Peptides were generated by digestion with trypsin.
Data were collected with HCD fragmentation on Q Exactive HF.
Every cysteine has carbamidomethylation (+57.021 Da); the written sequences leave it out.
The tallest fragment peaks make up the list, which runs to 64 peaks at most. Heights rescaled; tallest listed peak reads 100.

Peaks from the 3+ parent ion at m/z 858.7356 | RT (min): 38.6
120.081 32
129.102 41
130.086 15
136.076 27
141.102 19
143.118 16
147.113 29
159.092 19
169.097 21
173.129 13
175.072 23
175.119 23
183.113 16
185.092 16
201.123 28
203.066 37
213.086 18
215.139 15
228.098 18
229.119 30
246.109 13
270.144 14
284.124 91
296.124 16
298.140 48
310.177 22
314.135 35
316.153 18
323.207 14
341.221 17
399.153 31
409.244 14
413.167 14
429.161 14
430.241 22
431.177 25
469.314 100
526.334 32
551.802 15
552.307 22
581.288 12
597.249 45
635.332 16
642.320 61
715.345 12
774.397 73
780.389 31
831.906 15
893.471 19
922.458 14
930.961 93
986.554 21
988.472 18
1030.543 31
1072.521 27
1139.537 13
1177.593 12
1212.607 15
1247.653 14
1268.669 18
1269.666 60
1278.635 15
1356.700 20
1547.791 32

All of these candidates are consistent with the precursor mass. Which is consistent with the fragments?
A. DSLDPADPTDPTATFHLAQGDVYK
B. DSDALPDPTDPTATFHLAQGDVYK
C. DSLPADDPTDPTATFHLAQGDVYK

DSLDPADPTDPTATFHLAQGDVYK, choice A.

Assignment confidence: 99%
Assigned peaks:
- immonium F, 120.081
- y1-H2O, 129.102
- y1-NH3, 130.086
- immonium Y, 136.076
- int(PA-CO), 141.102
- y1, 147.113
- int(PA), 169.097
- int(SL-CO), 173.129
- a2, 175.072
- int(SL-H2O), 183.113
- int(DP-CO), 185.092
- int(SL), 201.123
- b2, 203.066
- int(DP), 213.086
- int(LD), 229.119
- int(PTA), 270.144
- int(DPA), 284.124
- int(DPT-H2O), 296.124
- b3-H2O, 298.140
- y2, 310.177
- int(DPT), 314.135
- b3, 316.153
- int(DPAD), 399.153
- y3, 409.244
- b4-H2O, 413.167
- int(DPTD), 429.161
- b4, 431.177
- y5, 581.288
- int(PADPTD), 597.249
- y14^2, 774.397
- y7, 780.389
- y15^2, 831.906
- y8, 893.471
- y17^2, 930.961
- y18^2, 988.472
- y9, 1030.543
- y20^2, 1072.521
- y10, 1177.593
- y11, 1278.635
- y14, 1547.791